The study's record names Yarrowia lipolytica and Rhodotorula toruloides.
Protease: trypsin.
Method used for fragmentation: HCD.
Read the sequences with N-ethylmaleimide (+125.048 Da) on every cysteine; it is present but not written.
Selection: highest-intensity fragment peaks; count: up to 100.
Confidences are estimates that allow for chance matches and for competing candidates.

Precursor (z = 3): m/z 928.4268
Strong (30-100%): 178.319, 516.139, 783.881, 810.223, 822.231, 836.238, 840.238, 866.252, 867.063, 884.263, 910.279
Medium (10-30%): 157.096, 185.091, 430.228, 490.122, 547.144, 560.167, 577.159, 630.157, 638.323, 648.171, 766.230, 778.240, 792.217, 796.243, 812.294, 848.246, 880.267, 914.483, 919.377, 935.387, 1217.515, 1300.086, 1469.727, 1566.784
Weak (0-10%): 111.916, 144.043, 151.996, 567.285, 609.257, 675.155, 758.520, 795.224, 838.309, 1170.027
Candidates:
1. PSPYGATQHDYPPDASNAYLAHPGEK (highly likely)
Formula: C124H175N33O41
Backbone bonds with an ion: 8 of 25
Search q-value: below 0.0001
Source protein: glucan 1,3-beta-glucosidase (FGENESH: predicted gene_6.116, A0A0K3CEI8)
Protein's organism: Rhodotorula toruloides
Observed mass: 2782.259 Da
Order not fixed by the main ion series: P1-S2, P3-Y4, G5-Y11, P13-A18, Y19-L20, P23-K26
Fragment matches: 783.881 = y15++ | 867.063 = y24+++ | 1217.515 = b11 | 1300.086 = y24++ | 430.228 = y4 | 638.323 = y6 | 935.387 = b18++ | 185.091 = b2 | 157.096 = a2 | 914.483 = y8 | 1469.727 = y14 | 1566.784 = y15 | 1170.027 = y22++ | 609.257 = b11++ | 567.285 = y5